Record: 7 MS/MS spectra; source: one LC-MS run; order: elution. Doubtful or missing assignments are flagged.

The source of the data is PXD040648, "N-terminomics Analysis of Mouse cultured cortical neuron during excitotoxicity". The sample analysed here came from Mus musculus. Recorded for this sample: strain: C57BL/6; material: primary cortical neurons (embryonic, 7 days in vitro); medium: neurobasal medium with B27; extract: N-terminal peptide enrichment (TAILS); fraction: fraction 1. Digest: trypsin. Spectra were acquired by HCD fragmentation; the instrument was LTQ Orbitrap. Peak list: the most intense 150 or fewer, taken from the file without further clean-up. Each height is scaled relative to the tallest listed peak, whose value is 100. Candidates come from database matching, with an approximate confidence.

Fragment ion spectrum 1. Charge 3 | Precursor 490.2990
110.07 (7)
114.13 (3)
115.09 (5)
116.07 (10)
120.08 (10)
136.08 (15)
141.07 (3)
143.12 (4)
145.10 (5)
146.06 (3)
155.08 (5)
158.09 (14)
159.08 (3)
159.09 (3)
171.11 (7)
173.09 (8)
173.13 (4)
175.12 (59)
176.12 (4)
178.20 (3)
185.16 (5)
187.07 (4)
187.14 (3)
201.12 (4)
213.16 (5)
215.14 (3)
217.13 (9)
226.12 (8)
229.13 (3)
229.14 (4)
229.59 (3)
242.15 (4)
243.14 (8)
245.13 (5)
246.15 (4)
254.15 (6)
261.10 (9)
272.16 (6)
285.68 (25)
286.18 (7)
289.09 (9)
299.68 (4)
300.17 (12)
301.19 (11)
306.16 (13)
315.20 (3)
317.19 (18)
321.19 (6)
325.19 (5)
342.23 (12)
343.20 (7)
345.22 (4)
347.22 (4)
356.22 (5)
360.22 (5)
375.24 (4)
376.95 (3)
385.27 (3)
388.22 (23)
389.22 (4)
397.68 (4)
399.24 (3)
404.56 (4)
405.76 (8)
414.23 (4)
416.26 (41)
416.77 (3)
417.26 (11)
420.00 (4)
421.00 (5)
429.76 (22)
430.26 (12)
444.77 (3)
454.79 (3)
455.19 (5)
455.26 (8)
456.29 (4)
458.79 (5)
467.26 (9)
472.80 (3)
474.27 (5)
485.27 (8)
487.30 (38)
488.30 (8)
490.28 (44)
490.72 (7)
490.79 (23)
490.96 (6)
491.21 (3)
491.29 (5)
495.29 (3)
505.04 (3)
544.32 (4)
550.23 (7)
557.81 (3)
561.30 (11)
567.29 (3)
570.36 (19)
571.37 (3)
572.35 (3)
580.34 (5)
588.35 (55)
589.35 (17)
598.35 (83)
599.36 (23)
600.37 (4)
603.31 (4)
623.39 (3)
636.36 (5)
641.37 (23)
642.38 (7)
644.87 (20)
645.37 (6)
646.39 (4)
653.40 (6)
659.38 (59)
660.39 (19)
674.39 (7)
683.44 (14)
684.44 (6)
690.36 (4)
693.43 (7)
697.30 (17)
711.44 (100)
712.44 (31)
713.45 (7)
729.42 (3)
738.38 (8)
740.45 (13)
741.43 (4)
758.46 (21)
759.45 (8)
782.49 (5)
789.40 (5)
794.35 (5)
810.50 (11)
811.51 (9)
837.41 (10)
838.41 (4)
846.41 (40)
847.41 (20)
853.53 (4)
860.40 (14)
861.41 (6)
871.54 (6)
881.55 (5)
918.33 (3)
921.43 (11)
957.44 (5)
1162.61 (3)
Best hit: SGK(me2)SPILVATAVAAR
Confidence: 65%
Alternative assignments: n/a
Ions assigned: int. VA-CO at 143.12, int. AT-CO at 145.10, int. AT-H2O at 155.08, y1-NH3 at 158.09, int. VA at 171.11, int. AT at 173.09, y1 at 175.12, y1 isotope at 176.12, int. LV-CO at 185.16, int. LV at 213.16, y2-NH3 at 229.13, int. AVA at 242.15, b5^2+ at 243.14, y2 at 246.15, b6^2+ at 299.68, y3-NH3 at 300.17, b3 at 301.19, y3 at 317.19, y7-H2O^2+ at 321.19, int. VATA at 343.20, b7-H2O^2+ at 347.22, b7^2+ at 356.22, a4 at 360.22, b4 at 388.22, b4 isotope at 389.22, y4-NH3 at 399.24, b8^2+ at 405.76, y4 at 416.26, y4 isotope at 417.26, b5-H2O at 467.26, b5 at 485.27, y5 at 487.30, a6 at 570.36, b6-H2O at 580.34, y6 at 588.35, y6 isotope at 589.35, b6 at 598.35, b6 isotope at 599.36, b6 2nd isotope at 600.37, y7-H2O at 641.37, y7-H2O isotope at 642.38, y7 at 659.38, y7 isotope at 660.39, a7 at 683.44, a7 isotope at 684.44, b7-H2O at 693.43, b7 at 711.44, b7 isotope at 712.44, b7 2nd isotope at 713.45, y8-H2O at 740.45, y8-NH3 at 741.43, y8 at 758.46, b8 at 810.50, b8 isotope at 811.51, y9-H2O at 853.53, y9 at 871.54, b9 at 881.55

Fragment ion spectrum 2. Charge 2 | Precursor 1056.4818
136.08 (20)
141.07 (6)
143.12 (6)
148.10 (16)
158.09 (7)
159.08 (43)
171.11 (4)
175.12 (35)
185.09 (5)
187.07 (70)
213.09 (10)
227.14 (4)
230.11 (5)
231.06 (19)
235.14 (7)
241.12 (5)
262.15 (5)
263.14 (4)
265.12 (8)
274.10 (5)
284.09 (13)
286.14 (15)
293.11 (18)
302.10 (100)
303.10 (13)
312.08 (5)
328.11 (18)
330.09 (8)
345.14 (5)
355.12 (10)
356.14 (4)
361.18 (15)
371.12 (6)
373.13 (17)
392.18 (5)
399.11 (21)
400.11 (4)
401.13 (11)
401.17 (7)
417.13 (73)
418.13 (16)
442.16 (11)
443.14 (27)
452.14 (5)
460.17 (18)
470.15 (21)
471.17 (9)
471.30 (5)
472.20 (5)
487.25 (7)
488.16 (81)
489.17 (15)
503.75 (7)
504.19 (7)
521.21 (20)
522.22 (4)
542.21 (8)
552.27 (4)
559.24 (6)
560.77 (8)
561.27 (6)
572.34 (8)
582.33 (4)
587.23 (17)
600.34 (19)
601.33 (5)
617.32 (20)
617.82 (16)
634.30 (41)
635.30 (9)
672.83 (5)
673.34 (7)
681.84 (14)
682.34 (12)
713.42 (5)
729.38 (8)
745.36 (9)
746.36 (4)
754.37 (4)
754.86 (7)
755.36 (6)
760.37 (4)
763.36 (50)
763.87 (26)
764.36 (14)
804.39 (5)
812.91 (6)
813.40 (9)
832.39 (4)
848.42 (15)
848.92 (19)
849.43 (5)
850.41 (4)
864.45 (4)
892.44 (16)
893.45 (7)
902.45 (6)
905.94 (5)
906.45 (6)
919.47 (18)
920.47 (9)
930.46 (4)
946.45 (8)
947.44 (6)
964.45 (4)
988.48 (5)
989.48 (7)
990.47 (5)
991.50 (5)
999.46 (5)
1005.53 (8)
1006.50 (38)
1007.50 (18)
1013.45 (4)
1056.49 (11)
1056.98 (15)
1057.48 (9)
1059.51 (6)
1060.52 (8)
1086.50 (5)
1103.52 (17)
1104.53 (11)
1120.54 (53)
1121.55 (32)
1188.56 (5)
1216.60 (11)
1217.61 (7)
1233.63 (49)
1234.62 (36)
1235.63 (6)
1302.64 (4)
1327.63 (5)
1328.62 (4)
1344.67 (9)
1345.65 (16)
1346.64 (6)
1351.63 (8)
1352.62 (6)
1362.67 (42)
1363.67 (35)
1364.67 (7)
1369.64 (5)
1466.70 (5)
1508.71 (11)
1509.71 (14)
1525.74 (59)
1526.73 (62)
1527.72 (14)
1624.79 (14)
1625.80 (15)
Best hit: DADDAVYELNSK(me2)ELC(cam)GER
Confidence: 90%
Alternative assignments: n/a
Ions assigned: imm(Y) at 136.08, int. AV-CO at 143.12, y1-NH3 at 158.09, a2 at 159.08, int. AV at 171.11, y1 at 175.12, b2 at 187.07, int. DD at 231.06, int. VY-CO at 235.14, int. VY at 263.14, int. YE-CO at 265.12, a3 at 274.10, b3-H2O at 284.09, int. DAV at 286.14, int. YE at 293.11, b3 at 302.10, b3 isotope at 303.10, y3 at 361.18, int. ADDA at 373.13, int. VYE at 392.18, b4-H2O at 399.11, b4 at 417.13, b4 isotope at 418.13, a5 at 460.17, b5-H2O at 470.15, int. LNSK(me2) at 471.30, int. NSK(me2)E at 487.25, b5 at 488.16, b5 isotope at 489.17, y4-NH3 at 504.19, y4 at 521.21, y4 isotope at 522.22, y9-NH3^2+ at 552.27, a6 at 559.24, y9^2+ at 560.77, y9^2+ isotope at 561.27, b6 at 587.23, y10^2+ at 617.32, y10^2+ isotope at 617.82, y5 at 634.30, y5 isotope at 635.30, y11-H2O^2+ at 672.83, y11-H2O^2+ isotope at 673.34, y11^2+ at 681.84, y11^2+ isotope at 682.34, y12-H2O^2+ at 754.37, y12-NH3^2+ at 754.86, y12-NH3^2+ isotope at 755.36, y13-NH3^2+ at 804.39, y13^2+ at 812.91, y13^2+ isotope at 813.40, y14^2+ at 848.42, y14^2+ isotope at 848.92, y14^2+ 2nd isotope at 849.43, y15^2+ at 905.94, y15^2+ isotope at 906.45, y7 at 919.47, y7 isotope at 920.47, y8-H2O at 988.48, y8 at 1006.50, y8 isotope at 1007.50, p^2+ at 1056.49, y9-NH3 at 1103.52, y9-NH3 isotope at 1104.53, y9 at 1120.54, y9 isotope at 1121.55, y10-NH3 at 1216.60, y10-NH3 isotope at 1217.61, y10 at 1233.63, y10 isotope at 1234.62, y10 2nd isotope at 1235.63, y11-H2O at 1344.67, y11-NH3 at 1345.65, y11 at 1362.67, y11 isotope at 1363.67, y11 2nd isotope at 1364.67, y12-NH3 at 1508.71, y12-NH3 isotope at 1509.71, y12 at 1525.74, y12 isotope at 1526.73, y13 at 1624.79, y13 isotope at 1625.80

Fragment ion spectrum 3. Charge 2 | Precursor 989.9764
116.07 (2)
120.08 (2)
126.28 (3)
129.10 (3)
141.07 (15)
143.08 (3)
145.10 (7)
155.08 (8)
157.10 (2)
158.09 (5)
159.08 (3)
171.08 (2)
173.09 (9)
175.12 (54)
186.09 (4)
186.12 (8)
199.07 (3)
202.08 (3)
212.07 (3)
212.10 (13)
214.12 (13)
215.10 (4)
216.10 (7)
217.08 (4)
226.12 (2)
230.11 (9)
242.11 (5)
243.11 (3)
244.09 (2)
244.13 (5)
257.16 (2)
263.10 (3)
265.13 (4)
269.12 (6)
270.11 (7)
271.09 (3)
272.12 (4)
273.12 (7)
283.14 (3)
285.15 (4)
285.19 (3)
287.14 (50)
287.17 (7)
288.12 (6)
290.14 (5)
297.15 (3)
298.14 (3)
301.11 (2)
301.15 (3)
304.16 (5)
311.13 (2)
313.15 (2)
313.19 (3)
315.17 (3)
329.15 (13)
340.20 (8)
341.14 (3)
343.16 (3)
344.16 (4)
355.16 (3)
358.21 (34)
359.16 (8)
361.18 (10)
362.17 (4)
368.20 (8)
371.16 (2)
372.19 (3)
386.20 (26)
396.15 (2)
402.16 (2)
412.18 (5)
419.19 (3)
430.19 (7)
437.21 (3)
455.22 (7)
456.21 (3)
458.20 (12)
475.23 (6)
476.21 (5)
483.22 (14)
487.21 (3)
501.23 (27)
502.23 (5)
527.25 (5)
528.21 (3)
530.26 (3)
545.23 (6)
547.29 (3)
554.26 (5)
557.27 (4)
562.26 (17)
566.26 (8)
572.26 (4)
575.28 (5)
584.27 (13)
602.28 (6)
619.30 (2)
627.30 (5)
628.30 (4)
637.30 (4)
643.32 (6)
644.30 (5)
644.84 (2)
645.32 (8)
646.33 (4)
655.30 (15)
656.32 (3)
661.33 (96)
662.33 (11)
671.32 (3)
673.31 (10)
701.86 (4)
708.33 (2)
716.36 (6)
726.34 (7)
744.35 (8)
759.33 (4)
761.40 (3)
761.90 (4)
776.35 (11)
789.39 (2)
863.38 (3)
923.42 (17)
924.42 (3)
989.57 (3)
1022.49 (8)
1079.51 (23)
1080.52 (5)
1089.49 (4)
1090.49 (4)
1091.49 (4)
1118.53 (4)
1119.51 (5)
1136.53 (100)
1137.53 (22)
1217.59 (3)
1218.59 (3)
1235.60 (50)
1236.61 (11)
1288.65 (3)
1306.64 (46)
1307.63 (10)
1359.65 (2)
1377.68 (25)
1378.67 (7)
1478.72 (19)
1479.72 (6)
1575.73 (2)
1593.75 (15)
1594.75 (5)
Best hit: none found

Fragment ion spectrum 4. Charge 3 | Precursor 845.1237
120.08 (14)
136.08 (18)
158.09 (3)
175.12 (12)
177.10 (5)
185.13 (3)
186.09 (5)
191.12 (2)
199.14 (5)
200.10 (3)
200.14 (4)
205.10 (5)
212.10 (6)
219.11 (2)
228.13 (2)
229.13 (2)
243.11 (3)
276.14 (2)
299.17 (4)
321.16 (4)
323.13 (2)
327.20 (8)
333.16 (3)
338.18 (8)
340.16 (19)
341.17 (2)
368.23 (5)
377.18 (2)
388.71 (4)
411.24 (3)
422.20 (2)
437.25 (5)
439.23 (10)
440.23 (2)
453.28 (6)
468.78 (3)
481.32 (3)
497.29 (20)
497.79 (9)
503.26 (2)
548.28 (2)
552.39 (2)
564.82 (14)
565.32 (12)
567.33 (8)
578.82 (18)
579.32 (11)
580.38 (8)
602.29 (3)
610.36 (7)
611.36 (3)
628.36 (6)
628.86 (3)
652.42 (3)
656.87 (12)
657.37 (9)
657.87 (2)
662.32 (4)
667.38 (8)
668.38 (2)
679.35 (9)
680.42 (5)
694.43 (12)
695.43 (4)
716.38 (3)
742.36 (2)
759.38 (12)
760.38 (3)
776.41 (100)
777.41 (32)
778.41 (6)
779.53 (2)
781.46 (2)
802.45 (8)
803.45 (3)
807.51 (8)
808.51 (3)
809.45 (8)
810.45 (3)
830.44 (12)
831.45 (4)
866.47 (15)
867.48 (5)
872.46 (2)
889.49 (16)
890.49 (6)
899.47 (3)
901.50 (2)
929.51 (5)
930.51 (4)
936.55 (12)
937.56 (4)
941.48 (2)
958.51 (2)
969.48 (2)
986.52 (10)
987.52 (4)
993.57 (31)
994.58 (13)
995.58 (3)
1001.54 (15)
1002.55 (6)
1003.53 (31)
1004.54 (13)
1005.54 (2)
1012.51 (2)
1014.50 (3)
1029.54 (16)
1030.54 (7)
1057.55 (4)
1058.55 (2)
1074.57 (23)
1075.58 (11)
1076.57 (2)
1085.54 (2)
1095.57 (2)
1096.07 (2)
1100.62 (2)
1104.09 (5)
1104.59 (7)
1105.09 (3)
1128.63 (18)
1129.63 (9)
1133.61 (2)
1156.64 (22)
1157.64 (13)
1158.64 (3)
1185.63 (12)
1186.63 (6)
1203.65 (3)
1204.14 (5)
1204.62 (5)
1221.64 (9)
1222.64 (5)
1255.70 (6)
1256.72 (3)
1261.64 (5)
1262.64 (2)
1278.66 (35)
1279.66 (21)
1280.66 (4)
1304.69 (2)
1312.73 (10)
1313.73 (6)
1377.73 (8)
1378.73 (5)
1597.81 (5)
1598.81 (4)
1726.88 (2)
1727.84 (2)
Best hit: (me2)-VAQPK(me2)NLEGYVGFANLPNQVYR
Confidence: 90%
Alternative assignments: n/a
Ions assigned: imm(F) at 120.08, imm(Y) at 136.08, y1-NH3 at 158.09, y1 at 175.12, int. GF-CO at 177.10, int. AN at 186.09, int. FA-CO at 191.12, b2 at 199.14, int. AQ at 200.10, int. NL-CO at 200.14, int. GF at 205.10, int. PN at 212.10, int. FA at 219.11, int. NL at 228.13, int. NQ at 243.11, int. GFA at 276.14, int. ANL at 299.17, y2-NH3 at 321.16, b3 at 327.20, int. FAN at 333.16, y2 at 338.18, int. PNQ at 340.16, int. PNQ isotope at 341.17, int. PK(me2)N at 368.23, int. GYVG at 377.18, y6^2+ at 388.71, y3 at 437.25, int. NLPN at 439.23, int. NLPN isotope at 440.23, b8^2+ at 468.78, b9^2+ at 497.29, b9^2+ isotope at 497.79, y4-NH3 at 548.28, b10^2+ at 578.82, b10^2+ isotope at 579.32, b5 at 580.38, int. PNQVY at 602.29, int. PK(me2)NLE at 610.36, int. PK(me2)NLE isotope at 611.36, b11^2+ at 628.36, b11^2+ isotope at 628.86, b12^2+ at 656.87, b12^2+ isotope at 657.37, b12^2+ 2nd isotope at 657.87, y5-NH3 at 662.32, int. PK(me2)NLEG at 667.38, int. PK(me2)NLEG isotope at 668.38, y5 at 679.35, b6 at 694.43, b6 isotope at 695.43, y6-NH3 at 759.38, y6-NH3 isotope at 760.38, y6 at 776.41, y6 isotope at 777.41, y6 2nd isotope at 778.41, b7 at 807.51, b7 isotope at 808.51, y7-NH3 at 872.46, y7 at 889.49, y7 isotope at 890.49, b8 at 936.55, b8 isotope at 937.56, b9 at 993.57, b9 isotope at 994.58, b9 2nd isotope at 995.58, y8 at 1003.53, y8 isotope at 1004.54, y8 2nd isotope at 1005.54, y9-NH3 at 1057.55, y9-NH3 isotope at 1058.55, y9 at 1074.57, y9 isotope at 1075.58, y9 2nd isotope at 1076.57, y19-NH3^2+ at 1095.57, y19-NH3^2+ isotope at 1096.07, y19^2+ at 1104.09, y19^2+ isotope at 1104.59, y19^2+ 2nd isotope at 1105.09, b10 at 1156.64, b10 isotope at 1157.64, b10 2nd isotope at 1158.64, y10 at 1221.64, y10 isotope at 1222.64, b11 at 1255.70, b11 isotope at 1256.72, y11-NH3 at 1261.64, y11-NH3 isotope at 1262.64, y11 at 1278.66, y11 isotope at 1279.66, y11 2nd isotope at 1280.66, b12 at 1312.73, b12 isotope at 1313.73, y12 at 1377.73, y12 isotope at 1378.73, y14 at 1597.81, y14 isotope at 1598.81

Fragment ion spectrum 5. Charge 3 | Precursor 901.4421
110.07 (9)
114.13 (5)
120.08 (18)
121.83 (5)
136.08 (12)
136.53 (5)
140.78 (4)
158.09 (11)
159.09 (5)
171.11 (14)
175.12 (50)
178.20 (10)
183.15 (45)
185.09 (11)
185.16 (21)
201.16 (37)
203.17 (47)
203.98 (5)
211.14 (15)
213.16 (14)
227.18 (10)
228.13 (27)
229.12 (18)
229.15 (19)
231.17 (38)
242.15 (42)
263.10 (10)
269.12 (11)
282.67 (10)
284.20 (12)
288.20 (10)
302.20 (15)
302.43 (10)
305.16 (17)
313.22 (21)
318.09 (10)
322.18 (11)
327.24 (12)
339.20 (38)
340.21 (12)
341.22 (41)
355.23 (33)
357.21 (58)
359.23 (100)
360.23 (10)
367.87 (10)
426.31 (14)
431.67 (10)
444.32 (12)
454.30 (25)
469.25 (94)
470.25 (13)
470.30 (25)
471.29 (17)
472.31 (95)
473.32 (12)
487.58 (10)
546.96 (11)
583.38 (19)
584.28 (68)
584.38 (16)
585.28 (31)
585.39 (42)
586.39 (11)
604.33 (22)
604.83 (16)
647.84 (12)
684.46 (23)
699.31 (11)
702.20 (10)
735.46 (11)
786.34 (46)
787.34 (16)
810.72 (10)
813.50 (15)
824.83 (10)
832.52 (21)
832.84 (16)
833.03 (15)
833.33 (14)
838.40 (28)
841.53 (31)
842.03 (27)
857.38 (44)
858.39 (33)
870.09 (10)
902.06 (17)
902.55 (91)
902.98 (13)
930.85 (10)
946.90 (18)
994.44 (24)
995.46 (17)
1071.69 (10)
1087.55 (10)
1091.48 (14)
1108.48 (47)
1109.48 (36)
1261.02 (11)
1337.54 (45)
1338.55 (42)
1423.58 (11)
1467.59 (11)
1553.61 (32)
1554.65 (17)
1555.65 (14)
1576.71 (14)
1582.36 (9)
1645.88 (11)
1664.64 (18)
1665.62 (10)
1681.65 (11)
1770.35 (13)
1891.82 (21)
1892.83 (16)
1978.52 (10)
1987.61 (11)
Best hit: (me2)-TVAGIIVEPIQSEGGDNHASDDFFR
Confidence: 90%
Alternative assignments: n/a
Ions assigned: imm(H) at 110.07, imm(F) at 120.08, y1-NH3 at 158.09, y1 at 175.12, a2 at 201.16, b2-H2O at 211.14, int. VAG at 228.13, b2 at 229.15, int. AGI at 242.15, int. GII at 284.20, y2-NH3 at 305.16, int. SDD at 318.09, y2 at 322.18, b4-H2O at 339.20, b4-H2O isotope at 340.21, int. VAGI at 341.22, int. AGII at 355.23, b4 at 357.21, y3 at 469.25, b5 at 470.30, b6 at 583.38, y4 at 584.28, y4 isotope at 585.28, y5 at 699.31, y6 at 786.34, y6 isotope at 787.34, y15-NH3^2+ at 832.84, y7 at 857.38, y7 isotope at 858.39, y8 at 994.44, y9 at 1108.48, y9 isotope at 1109.48, y12 at 1337.54, y12 isotope at 1338.55, y14 at 1553.61, y15-NH3 at 1664.64, y15 at 1681.65, y17 at 1891.82, y17 isotope at 1892.83

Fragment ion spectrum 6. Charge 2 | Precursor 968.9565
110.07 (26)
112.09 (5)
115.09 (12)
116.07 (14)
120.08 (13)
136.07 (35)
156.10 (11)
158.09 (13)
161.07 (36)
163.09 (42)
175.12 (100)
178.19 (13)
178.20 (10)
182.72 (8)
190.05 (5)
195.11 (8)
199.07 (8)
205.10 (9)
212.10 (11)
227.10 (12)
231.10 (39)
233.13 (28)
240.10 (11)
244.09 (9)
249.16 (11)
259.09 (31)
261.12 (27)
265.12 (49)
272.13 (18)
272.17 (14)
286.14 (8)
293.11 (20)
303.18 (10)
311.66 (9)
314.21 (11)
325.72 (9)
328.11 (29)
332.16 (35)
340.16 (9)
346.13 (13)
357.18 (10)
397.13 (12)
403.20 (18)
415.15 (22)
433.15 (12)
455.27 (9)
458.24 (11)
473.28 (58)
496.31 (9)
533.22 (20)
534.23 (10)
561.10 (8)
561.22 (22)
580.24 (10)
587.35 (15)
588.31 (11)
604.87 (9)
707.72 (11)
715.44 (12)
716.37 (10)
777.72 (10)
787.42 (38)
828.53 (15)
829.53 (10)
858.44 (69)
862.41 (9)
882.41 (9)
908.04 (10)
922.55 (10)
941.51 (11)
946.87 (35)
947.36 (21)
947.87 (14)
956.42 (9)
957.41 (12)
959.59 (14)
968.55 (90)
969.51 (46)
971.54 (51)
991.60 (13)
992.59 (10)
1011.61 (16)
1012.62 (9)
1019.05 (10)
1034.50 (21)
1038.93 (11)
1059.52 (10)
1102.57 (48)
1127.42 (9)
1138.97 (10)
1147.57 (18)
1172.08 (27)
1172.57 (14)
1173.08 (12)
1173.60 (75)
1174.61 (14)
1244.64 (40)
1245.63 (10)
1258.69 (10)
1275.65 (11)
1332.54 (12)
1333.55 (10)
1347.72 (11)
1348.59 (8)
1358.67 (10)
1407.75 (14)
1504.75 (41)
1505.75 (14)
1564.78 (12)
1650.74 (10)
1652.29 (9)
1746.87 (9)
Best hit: not identified

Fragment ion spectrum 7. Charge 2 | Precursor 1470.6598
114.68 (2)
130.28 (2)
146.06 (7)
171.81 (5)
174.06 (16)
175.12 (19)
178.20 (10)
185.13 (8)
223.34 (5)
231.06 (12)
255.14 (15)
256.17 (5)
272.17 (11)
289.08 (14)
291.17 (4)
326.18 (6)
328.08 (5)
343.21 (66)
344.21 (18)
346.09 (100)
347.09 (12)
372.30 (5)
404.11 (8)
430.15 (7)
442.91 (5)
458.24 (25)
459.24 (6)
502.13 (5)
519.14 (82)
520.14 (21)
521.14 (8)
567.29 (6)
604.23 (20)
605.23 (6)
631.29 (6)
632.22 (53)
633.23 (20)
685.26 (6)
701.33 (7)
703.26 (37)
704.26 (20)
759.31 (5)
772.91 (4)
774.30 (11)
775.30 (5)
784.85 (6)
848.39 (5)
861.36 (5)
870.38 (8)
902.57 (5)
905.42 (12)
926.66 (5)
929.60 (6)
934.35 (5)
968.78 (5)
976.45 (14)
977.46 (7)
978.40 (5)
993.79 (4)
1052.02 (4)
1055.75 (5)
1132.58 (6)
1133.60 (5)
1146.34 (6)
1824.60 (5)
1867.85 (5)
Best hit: no confident match